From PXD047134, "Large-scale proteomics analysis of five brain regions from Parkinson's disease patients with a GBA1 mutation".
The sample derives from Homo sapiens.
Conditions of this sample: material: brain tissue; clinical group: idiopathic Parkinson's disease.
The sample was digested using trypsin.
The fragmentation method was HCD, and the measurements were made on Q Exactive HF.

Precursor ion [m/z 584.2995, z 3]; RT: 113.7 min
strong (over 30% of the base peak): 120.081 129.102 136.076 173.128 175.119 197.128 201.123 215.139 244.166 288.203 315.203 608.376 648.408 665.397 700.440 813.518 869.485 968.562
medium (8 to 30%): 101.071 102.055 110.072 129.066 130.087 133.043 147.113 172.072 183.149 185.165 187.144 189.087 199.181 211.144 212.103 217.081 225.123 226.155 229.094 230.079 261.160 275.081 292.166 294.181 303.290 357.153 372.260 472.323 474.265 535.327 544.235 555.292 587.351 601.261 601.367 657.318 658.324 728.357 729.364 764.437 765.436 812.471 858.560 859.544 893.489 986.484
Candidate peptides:
1) ELDNFC[Carbamidomethyl]NPIIYKPK [0.90]
Chemical formula: C80H123N19O23S
Theoretical neutral mass: 1749.8760 Da
Mass error: +0.4 ppm
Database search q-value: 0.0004
Protein: Heat shock 70 kDa protein 4L (HSPA4L, O95757)
Residues: 777-790
Taxon: Homo sapiens
Order not shown by the fragments: E1-I9
Peak annotations:
147.113: y1
244.166: y2
372.260: y3
535.327: y4
648.408: y5
129.102: y1-H2O
130.087: y1-NH3
226.155: y2-H2O
225.123: b2-H2O
601.261: b5-H2O
102.055: a1
215.139: a2
120.081: F immonium
133.043: C(cam) immonium
136.076: Y immonium